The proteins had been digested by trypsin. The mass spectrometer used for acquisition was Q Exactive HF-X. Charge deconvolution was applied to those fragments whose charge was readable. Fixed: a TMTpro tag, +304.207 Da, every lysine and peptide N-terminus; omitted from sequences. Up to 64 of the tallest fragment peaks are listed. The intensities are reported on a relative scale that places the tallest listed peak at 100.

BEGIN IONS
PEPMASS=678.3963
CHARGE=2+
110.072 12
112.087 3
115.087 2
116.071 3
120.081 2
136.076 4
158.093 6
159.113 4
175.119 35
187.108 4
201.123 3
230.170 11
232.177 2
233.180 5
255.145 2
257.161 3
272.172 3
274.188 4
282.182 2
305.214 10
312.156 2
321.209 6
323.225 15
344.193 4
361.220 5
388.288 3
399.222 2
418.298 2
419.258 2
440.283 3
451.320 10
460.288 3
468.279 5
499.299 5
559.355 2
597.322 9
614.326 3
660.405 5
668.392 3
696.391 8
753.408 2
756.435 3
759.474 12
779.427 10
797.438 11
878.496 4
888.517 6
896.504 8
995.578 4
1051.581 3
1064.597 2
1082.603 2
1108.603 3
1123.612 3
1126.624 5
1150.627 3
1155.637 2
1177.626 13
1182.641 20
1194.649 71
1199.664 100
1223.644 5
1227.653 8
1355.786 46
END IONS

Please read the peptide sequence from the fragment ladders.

From precursor m/z 678.3963 and charge 2+, the neutral mass comes to 1354.778 Da.

y ions in order from the C-terminus, measured from water plus a proton (19.018):
y1 175.119: +156.101 = R
y2 274.188: +99.069 = V
y3 361.220: +87.032 = S
y4 460.288: +99.068 = V
y5 559.355: +99.067 = V
y6 660.405: +101.050 = T
y7 759.474: +99.069 = V
y8 888.517: +129.043 = E
From the last y ion to the intact peptide (MH+): 467.27 = Y with the terminal +304.21

b ladder, read from the N-terminal end, beginning with a proton (1.007):
b1 468.279: +467.272 = Y with the terminal +304.21
b2 597.322: +129.043 = E
b3 696.391: +99.069 = V
b4 797.438: +101.047 = T
b5 896.504: +99.066 = V
b6 995.578: +99.074 = V
b7 1082.603: +87.025 = S
What is left from the last b ion to MH+ less water: 255.17 = a gap that could be R + V

The matched peptide reads YEVTVVSVR and has a calculated mass of 1354.778 Da.

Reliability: 0.99
Matched peaks: y1 (175.119) | y2 (274.188) | y3 (361.220) | y4 (460.288) | y5 (559.355) | y6 (660.405) | y7 (759.474) | y8 (888.517) | b1 (468.279) | b2 (597.322) | b3 (696.391) | b4 (797.438) | b5 (896.504) | b6 (995.578) | b7 (1082.603) | y1-NH3 (158.093) | y2-NH3 (257.161) | y3-NH3 (344.193) | b4-H2O (779.427) | b5-H2O (878.496) | b7-H2O (1064.597) | a1 (440.283) | a3 (668.392) | precursor (1355.786) | Imm-R-NH3 (112.087) | Imm-Y (136.076) | whole tag (305.214)